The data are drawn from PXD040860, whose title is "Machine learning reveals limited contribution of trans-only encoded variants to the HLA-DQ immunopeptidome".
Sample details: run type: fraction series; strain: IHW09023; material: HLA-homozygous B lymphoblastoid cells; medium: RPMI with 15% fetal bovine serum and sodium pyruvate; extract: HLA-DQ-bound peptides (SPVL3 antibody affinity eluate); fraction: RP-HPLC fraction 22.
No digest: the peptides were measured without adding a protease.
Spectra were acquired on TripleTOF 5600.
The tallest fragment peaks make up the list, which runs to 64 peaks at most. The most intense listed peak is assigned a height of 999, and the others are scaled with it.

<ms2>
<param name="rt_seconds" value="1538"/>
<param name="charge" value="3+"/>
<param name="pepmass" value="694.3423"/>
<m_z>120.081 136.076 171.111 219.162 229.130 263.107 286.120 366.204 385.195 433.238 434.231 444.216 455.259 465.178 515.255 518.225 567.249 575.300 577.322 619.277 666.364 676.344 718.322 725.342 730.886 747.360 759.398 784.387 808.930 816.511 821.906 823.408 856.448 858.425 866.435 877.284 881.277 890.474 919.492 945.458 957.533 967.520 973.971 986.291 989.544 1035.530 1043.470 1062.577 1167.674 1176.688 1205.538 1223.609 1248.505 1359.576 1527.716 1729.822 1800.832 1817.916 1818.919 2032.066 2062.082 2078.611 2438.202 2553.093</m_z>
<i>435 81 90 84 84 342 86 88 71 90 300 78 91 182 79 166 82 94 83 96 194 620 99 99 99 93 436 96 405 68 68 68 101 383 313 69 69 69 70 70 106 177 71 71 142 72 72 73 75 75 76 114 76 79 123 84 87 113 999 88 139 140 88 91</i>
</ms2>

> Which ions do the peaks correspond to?
y5 at 515.255, y8 at 858.425, y9 at 957.533, y12++ at 666.364, y13++ at 730.886, y14++ at 759.398, y15++ at 808.930, y16++ at 866.435, y17 at 1818.919, b2 at 263.107, b4 at 465.178, b11 at 1223.609, b16++ at 890.474, y17-H2O at 1800.832, b9-H2O++ at 518.225, b11-H2O at 1205.538, b13-H2O++ at 718.322, int. AV at 171.111, Imm-F at 120.081

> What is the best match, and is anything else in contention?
{"FDSDVGEFRAVTELGRPDA": "99%"}

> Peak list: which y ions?
y5, y8, y9, y12, y13, y14, y15, y16 and y17.